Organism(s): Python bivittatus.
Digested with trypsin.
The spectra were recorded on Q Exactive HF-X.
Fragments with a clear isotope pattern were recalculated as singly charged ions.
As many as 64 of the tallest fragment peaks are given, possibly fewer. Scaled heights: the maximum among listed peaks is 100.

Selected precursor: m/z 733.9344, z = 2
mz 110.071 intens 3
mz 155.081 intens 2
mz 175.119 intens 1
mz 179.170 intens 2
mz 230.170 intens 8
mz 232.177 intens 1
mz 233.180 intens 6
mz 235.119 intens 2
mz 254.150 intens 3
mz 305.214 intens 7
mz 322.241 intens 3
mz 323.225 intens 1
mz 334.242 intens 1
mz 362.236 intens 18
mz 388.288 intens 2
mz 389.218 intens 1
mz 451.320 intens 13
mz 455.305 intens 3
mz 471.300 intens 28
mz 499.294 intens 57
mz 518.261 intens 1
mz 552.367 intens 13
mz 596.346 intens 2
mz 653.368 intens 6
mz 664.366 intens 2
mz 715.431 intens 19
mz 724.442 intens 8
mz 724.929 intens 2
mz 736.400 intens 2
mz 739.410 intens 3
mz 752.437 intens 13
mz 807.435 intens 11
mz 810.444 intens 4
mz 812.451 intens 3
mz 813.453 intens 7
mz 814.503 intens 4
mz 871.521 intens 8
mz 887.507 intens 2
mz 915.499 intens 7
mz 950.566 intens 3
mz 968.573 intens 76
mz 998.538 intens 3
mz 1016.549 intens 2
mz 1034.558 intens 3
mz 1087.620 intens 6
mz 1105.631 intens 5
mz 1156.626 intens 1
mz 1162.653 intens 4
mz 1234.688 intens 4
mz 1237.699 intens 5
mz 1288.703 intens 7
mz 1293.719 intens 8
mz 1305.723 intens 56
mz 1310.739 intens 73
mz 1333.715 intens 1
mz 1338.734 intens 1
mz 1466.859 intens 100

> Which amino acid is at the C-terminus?
That is lysine (K).

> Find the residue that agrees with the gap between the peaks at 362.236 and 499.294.
Here the gap is 137.058, a match for histidine (H) with its residue mass of 137.059.

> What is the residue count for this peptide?
The peptide has 8 residues.

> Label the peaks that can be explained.
y1 +K(+304.21) = 451.320; y2 +T = 552.367; y3 +Y = 715.431; y4 +V = 814.503; y5 +G = 871.521; y6 +P = 968.573; y7 +H = 1105.631; b1 +(+304.21)-G = 362.236; b2 +H = 499.294; b3 +P = 596.346; b4 +G = 653.368; b5 +V = 752.437; b6 +Y = 915.499; b7 +T = 1016.549; y6-H2O = 950.566; y7-H2O = 1087.620; b7-H2O = 998.538; a1 = 334.242; a2 = 471.300; a5 = 724.442; a6 = 887.507; prec-H2O^2+ = 724.929; prec = 1466.859; internal-PG = 155.081; internal-HP = 235.119; internal-PGV = 254.150; internal-PGVYT = 518.261; immonium H = 110.071; tag ion = 305.214

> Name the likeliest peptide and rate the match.
(+304.21)-GHPGVYTK(+304.21)
Chance of being right: 99%
Lower-ranked matches: -

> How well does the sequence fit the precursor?
m/z calculated: 733.9342. Resulting error: +0.3 ppm.